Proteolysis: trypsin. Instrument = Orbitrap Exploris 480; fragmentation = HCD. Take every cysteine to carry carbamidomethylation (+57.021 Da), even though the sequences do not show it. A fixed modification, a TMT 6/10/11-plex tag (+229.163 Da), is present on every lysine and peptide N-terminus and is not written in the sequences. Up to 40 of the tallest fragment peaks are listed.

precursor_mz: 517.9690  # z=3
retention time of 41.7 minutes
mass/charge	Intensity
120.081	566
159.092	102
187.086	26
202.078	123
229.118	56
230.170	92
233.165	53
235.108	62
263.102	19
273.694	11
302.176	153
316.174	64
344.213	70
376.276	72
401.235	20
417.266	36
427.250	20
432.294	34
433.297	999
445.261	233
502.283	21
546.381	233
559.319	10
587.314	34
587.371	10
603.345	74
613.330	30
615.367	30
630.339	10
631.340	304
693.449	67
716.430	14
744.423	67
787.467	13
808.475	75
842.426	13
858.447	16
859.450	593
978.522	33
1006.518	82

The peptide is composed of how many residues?
Residues: 9.

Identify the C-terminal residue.
Lysine, K.

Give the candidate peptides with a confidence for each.
NTWIDFIGK (confidence 0.99)

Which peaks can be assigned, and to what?
120.081 = Imm-F | 159.092 = Imm-W | 229.118 = internal-ID | 230.170 = whole tag | 235.108 = internal-DF-CO | 263.102 = internal-DF | 273.694 = y3++ | 344.213 = b1 | 376.276 = y1 | 417.266 = a2 | 427.250 = b2-H2O | 433.297 = y2 | 445.261 = b2 | 546.381 = y3 | 603.345 = a3 | 613.330 = b3-H2O | 631.340 = b3 | 693.449 = y4 | 716.430 = a4 | 744.423 = b4 | 808.475 = y5 | 842.426 = b5-NH3 | 859.450 = b5 | 978.522 = a6 | 1006.518 = b6

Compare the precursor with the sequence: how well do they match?
The error is -0.7 ppm, given a calculated m/z of 517.9694.